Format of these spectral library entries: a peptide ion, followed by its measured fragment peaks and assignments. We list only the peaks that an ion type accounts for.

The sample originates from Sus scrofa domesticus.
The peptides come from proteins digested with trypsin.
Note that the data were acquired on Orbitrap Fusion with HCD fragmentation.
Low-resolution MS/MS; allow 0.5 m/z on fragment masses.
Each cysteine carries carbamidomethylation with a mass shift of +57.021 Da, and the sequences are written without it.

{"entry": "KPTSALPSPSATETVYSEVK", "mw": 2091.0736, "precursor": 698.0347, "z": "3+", "mz_values": [598.40,782.46,625.32,825.40,246.12,1055.53,136.00,129.12,147.11,599.36,764.47,826.40,783.45,954.56,462.33,485.27,1213.56,656.00,724.38,226.08,1126.58,1056.50,440.34], "intensity_values": [1.000,0.683,0.504,0.448,0.394,0.382,0.340,0.323,0.322,0.314,0.290,0.273,0.259,0.258,0.256,0.230,0.217,0.209,0.185,0.180,0.175,0.162,0.161], "ann": ["b6","b8","y5","y7","y2","y9","Imm-Y","y1-H2O","y1","b6 isotope","b8-H2O","y7 isotope","b8 isotope","y8","y4","b5","y11","y12^2","y6","b2","y10","y9 isotope","b9^2"]}
Estimated probability: 0.99

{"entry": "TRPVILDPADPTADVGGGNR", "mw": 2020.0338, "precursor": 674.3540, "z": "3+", "mz_values": [795.47,1078.55,943.49,460.23,284.02,796.47,559.27,745.43,1079.51,944.42,385.24,567.46,846.41,472.31,175.06,272.20,454.25,560.29,963.59,447.03,241.05], "intensity_values": [1.000,0.525,0.499,0.473,0.421,0.403,0.317,0.294,0.279,0.260,0.248,0.234,0.225,0.178,0.176,0.162,0.160,0.146,0.125,0.123,0.115], "ann": ["b7","b10","y10","y5","b5^2","b7 isotope","y6","y8","b10 isotope","y10 isotope","y4-H2O","b5","y9","y10^2","y1","y2-NH3","b4","y6 isotope","b9","b8^2","b2-NH3"]}
Estimated probability: 0.99

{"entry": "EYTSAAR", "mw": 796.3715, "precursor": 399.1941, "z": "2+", "mz_values": [136.04,404.20,505.24,175.10,317.22,265.02,246.14,229.14,405.28,506.27,244.13], "intensity_values": [1.000,0.809,0.673,0.550,0.494,0.387,0.258,0.240,0.155,0.118,0.080], "ann": ["Imm-Y","y4","y5","y1","y3","a2","y2","y2-NH3","y4 isotope","y5 isotope","y5-H2O^2"]}
Estimated probability: 0.99

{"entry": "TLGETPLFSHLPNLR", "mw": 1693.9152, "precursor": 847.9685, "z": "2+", "mz_values": [1194.00,499.51,187.19,1194.99,836.74,597.67,749.68,983.87,215.26,175.22,1481.18,288.24,272.25,612.85,837.67,648.24,1295.07,500.42,401.57], "intensity_values": [1.000,0.857,0.803,0.598,0.576,0.512,0.327,0.310,0.287,0.278,0.277,0.274,0.238,0.228,0.202,0.199,0.191,0.157,0.139], "ann": ["y10","y4","a2","y10 isotope","y7","y10^2","y6","y8","b2","y1","y13","y2","b3","y5","y7 isotope","y11^2","y11","y4 isotope","b4"]}
Estimated probability: 0.99

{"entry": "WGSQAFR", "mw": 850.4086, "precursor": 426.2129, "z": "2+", "mz_values": [665.37,175.07,666.36,608.35,393.19,521.31,305.15,322.24,216.15,120.19,157.09,609.33,244.07,504.27,226.17,304.20], "intensity_values": [1.000,0.509,0.322,0.321,0.213,0.185,0.147,0.125,0.106,0.105,0.099,0.098,0.092,0.090,0.086,0.085], "ann": ["y6","y1","y6 isotope","y5","y3","y4","y2-NH3 or y5^2","y2","a2","Imm-F","y1-H2O","y5 isotope","b2","y4-NH3","b2-H2O","y2-H2O"]}
Estimated probability: 0.99